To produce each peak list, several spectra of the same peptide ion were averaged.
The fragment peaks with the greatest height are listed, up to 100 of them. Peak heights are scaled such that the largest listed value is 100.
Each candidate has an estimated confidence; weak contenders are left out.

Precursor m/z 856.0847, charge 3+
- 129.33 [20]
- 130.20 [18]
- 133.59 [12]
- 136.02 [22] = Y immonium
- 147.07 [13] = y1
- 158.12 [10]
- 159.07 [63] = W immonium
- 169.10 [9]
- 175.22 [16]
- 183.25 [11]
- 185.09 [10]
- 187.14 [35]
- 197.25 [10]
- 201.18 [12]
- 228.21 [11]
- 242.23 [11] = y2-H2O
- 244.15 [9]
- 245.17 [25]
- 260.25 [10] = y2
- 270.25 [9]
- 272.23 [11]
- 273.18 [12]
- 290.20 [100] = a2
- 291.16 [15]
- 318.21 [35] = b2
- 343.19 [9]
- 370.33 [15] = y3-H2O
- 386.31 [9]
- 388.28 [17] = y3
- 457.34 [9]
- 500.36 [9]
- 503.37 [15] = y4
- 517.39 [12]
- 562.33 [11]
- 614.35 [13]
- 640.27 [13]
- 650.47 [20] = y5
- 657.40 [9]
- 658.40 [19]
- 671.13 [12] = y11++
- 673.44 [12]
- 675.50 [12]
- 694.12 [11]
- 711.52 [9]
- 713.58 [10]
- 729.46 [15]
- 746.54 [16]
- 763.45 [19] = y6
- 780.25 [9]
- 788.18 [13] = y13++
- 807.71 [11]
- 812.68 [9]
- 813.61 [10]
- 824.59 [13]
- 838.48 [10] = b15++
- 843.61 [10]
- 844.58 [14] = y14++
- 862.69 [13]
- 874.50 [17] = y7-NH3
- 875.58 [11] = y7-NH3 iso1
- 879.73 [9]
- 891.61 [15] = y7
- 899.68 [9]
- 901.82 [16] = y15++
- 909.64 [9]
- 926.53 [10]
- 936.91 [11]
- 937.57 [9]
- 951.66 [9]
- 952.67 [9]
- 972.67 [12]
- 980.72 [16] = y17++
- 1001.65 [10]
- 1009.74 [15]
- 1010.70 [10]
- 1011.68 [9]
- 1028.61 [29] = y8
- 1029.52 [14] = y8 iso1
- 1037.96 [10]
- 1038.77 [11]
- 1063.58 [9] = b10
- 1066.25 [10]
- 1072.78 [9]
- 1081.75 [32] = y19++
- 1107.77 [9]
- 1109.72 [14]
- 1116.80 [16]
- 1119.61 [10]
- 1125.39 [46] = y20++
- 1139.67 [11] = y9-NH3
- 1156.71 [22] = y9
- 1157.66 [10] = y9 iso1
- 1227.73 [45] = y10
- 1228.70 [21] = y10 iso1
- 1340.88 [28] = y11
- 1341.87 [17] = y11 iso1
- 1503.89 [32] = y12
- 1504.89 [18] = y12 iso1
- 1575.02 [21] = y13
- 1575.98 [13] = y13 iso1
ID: MWSSDSANLAYIAQHQLFDQIK (very high)
Molecular formula: C115H172N30O35S | Monoisotopic mass: 2565.2322 Da | Matched intensity: 53% | Backbone bonds with an ion: 18 of 21

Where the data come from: The biological source of the sample is Zea mays. Note that fragmentation was by HCD. MS2 resolution: low (0.5 m/z tolerance).